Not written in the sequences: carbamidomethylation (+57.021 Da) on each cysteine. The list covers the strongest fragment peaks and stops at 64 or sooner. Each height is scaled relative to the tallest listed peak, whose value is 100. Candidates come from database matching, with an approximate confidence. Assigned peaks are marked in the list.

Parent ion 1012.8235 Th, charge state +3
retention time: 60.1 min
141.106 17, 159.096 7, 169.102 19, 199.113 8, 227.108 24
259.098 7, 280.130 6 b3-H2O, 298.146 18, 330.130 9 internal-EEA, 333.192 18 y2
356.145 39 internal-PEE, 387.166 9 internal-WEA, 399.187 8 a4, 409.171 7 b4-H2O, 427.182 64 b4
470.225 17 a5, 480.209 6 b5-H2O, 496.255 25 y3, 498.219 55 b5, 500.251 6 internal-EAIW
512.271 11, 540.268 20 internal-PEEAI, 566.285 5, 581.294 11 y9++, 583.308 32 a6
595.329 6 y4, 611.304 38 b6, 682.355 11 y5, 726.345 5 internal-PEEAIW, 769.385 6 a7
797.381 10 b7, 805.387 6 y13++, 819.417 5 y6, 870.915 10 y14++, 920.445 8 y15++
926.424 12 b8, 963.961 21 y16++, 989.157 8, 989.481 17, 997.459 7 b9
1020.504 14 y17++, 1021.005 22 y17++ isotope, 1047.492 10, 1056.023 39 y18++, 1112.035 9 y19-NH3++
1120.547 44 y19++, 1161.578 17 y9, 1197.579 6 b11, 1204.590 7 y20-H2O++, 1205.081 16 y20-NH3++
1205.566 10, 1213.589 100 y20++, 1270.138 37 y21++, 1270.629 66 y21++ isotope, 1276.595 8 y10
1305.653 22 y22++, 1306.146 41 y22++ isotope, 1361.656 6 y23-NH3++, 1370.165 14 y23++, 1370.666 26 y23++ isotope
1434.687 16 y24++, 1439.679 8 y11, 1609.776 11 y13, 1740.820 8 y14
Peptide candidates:
1. APEEAIWEALSVMGLYDGREHSVYWK: 0.99
Elemental formula: C139H202N34O41S | Precursor error: -0.0 ppm | Matched intensity: 86% | Taxon: Homo sapiens | Measured neutral mass: 3035.449 Da

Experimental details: Sample species: Homo sapiens. For digestion, trypsin was used. These are HCD spectra.